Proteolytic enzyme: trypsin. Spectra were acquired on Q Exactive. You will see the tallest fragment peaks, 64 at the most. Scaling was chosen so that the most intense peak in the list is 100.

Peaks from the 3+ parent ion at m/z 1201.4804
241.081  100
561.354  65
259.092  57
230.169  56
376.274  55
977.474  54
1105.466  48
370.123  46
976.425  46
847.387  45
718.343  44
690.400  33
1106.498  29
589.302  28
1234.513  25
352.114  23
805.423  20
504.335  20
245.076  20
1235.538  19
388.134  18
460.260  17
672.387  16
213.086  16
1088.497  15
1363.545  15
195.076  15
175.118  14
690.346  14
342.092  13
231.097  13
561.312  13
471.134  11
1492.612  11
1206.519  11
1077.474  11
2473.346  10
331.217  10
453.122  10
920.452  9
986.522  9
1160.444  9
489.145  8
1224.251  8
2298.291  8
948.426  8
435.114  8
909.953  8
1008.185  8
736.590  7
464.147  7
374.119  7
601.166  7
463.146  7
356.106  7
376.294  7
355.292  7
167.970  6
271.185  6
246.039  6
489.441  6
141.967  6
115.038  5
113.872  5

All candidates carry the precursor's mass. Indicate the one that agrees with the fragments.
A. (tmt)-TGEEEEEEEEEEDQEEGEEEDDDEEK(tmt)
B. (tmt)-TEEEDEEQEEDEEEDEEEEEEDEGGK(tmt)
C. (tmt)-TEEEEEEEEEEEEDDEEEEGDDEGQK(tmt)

C, peptide (tmt)-TEEEEEEEEEEEEDDEEEEGDDEGQK(tmt). Matched b and y fragment ions: 2 for A, 5 for B and 19 for C.

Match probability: 0.99
Peak assignments: 376.27 -> y1, 504.34 -> y2, 561.35 -> y3, 690.40 -> y4, 805.42 -> y5, 920.45 -> y6, 977.47 -> y7, 1106.50 -> y8, 1235.54 -> y9, 331.22 -> b1, 460.26 -> b2, 589.30 -> b3, 718.34 -> b4, 847.39 -> b5, 976.43 -> b6, 1105.47 -> b7, 1234.51 -> b8, 1363.55 -> b9, 1492.61 -> b10, 672.39 -> y4-18, 1088.50 -> y8-18, 561.31 -> a3, 690.35 -> a4, 1077.47 -> a7, 1206.52 -> a8, 231.10 -> EE-28 internal, 241.08 -> EE-18 internal, 245.08 -> ED internal, 259.09 -> EE internal, 356.11 -> EED-18 internal, 370.12 -> EEE-18 internal, 374.12 -> EED internal, 388.13 -> EEE internal, 489.15 -> EEDD internal, 230.17 -> cleaved tag